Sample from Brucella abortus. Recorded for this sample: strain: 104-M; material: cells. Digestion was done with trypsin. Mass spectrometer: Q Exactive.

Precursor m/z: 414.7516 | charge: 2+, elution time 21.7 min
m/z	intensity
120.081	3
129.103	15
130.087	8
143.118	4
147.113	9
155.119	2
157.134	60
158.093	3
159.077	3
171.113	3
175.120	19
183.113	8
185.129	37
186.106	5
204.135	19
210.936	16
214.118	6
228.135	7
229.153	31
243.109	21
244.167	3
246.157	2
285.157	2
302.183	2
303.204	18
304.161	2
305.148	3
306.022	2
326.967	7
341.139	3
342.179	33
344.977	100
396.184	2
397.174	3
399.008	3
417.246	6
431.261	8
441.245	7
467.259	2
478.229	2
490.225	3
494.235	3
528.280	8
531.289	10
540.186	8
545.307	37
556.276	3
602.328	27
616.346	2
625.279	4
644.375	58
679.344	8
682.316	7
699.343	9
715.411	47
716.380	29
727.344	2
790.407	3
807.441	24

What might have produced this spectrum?
LAVNQVGK
Probability correct: 99%

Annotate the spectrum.
  157.134 a2
  644.375 y6
  715.411 y7
  545.307 y5
  185.129 b2
  342.179 internal VNQ
  204.135 y2
  303.204 y3
  129.103 y1-H2O
  147.113 y1
  528.280 y5-NH3
  130.087 y1-NH3
  431.261 y4
  441.245 internal VNQV
  285.157 internal AVN

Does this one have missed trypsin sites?
Count: 0.

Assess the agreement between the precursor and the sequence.
The m/z should be 414.7505 in theory, so the error is +2.6 ppm.